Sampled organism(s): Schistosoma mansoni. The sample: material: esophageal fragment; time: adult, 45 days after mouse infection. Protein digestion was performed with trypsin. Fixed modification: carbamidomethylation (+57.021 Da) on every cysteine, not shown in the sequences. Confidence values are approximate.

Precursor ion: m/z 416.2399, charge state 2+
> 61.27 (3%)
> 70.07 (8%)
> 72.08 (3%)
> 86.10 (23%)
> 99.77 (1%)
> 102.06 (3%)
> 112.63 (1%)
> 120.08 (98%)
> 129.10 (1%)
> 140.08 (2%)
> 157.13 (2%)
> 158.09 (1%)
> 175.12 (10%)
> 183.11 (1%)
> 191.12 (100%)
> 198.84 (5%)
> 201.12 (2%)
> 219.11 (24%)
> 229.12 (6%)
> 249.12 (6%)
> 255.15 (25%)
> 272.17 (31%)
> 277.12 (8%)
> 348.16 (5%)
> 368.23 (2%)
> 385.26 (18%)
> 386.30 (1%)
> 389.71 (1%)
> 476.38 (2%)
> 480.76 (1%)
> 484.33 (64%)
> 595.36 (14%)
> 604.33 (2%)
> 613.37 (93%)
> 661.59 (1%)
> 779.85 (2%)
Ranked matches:
1. AFEVIPR: very strong, 99%
PTMs: none
Elemental formula: C39H62N10O10
Intensity explained: 96%
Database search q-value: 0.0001
Species: Schistosoma mansoni
Assigned peaks: {"immonium P": 70.07, "immonium V": 72.08, "immonium L/I": 86.10, "immonium E": 102.06, "immonium F": 120.08, "y1-NH3+": 158.09, "y1+": 175.12, "a2+": 191.12, "internal EV-CO": 201.12, "b2+": 219.11, "internal EV": 229.12, "internal FE-CO": 249.12, "y2-NH3+": 255.15, "y2+": 272.17, "internal FE": 277.12, "b3+": 348.16, "y3-NH3+": 368.23, "y3+": 385.26, "y4+": 484.33, "y5-H2O+": 595.36, "y5+": 613.37}